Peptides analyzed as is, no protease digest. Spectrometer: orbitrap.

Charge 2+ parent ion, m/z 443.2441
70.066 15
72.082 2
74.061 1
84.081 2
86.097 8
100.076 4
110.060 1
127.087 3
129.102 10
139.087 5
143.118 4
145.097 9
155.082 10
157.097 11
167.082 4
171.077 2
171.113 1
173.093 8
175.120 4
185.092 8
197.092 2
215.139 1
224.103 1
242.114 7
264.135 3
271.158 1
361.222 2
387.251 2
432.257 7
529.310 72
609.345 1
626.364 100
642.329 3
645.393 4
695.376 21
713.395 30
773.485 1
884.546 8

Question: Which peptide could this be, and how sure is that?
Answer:
1) ATSPPASVR, probability 99%

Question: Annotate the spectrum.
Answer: y1+ at 175.12; y3+ at 361.22; y4+ at 432.26; y5+ at 529.31; y6+ at 626.36; y7+ at 713.40; b2+ at 173.09; b2-H2O+ at 155.08; b3-H2O+ at 242.11; a2+ at 145.10; internal SP-CO at 157.10; internal SP-H2O at 167.08; internal SP at 185.09; imm P at 70.07; imm V at 72.08; imm T at 74.06

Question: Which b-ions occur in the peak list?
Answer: b2.

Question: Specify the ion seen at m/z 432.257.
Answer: The signal at m/z 432.257 corresponds to y4+, namely the last 4 residues (ASVR), charge 1+.